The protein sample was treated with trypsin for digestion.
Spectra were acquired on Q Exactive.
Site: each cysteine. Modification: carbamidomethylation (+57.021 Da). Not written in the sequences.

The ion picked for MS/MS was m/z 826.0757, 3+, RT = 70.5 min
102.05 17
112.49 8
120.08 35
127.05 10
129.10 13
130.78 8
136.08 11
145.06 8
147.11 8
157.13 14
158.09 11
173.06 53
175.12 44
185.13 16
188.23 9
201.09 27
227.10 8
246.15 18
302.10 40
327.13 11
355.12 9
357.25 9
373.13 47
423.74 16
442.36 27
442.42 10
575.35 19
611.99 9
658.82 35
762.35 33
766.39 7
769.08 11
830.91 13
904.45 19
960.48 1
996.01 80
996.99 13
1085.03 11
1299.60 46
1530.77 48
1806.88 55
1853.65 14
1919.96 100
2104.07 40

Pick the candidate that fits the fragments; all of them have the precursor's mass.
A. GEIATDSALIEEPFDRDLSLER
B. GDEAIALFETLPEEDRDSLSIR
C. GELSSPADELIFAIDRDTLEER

B - GDEAIALFETLPEEDRDSLSIR. Matched b and y ions by option: 1 for A, 13 for B and 2 for C.

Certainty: 99%
Fragment annotation: y1 at 175.12; y5 at 575.35; y7++ at 423.74; y11++ at 658.82; y13 at 1530.77; y15 at 1806.88; y16 at 1919.96; y16++ at 960.48; y17++ at 996.01; y18 at 2104.07; b2 at 173.06; b3 at 302.10; b4 at 373.13; y1-NH3 at 158.09; y11-NH3 at 1299.60; b4-H2O at 355.12; a2 at 145.06; AI-CO internal at 157.13; AI internal at 185.13; EA internal at 201.09; PE internal at 227.10; E immonium at 102.05; F immonium at 120.08